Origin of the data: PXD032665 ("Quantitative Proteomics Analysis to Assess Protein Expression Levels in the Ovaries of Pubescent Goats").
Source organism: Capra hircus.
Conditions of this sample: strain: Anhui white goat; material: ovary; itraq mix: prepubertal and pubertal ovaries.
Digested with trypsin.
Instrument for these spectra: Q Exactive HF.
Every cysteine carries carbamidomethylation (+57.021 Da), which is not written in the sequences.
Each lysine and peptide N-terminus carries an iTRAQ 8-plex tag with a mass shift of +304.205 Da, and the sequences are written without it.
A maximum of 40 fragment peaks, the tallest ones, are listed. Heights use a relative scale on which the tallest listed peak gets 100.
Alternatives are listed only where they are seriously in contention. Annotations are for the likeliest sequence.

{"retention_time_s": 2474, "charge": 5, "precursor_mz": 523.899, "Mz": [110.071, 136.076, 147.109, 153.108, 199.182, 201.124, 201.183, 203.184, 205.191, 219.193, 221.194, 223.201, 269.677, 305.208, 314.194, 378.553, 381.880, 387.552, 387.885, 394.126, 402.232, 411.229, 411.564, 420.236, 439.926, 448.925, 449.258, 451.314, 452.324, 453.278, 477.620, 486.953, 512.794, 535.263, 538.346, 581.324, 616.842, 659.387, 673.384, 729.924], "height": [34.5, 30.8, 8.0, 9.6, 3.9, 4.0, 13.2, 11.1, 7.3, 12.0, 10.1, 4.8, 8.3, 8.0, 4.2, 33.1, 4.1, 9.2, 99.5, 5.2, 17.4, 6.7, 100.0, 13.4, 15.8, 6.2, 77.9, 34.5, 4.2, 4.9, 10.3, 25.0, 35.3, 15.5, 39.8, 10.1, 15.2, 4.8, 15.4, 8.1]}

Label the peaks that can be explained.
451.314 (y1), 538.346 (y2), 269.677 (y2++), 420.236 (b1), 535.263 (b2), 512.794 (b4++), 581.324 (b5++), 387.885 (b5+++), 616.842 (b6++), 411.564 (b6+++), 673.384 (b7++), 449.258 (b7+++), 729.924 (b8++), 486.953 (b8+++), 110.071 (Imm-H), 136.076 (Imm-Y), 305.208 (tag ion)

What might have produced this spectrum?
DN(deam)GKHALIIYDDLSK
Estimated confidence: firm

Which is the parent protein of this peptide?
ATP synthase subunit alpha (ATP5F1A, A0A452EN82), residues 302 to 316; number of other genes with the same peptide: 1.

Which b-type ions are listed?
b1, b2, b4, b5, b6, b7 and b8.

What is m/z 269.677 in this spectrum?
Ion y2++ is the peak at m/z 269.677: the last 2 residues (SK), charge 2+.

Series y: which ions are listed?
y1 and y2.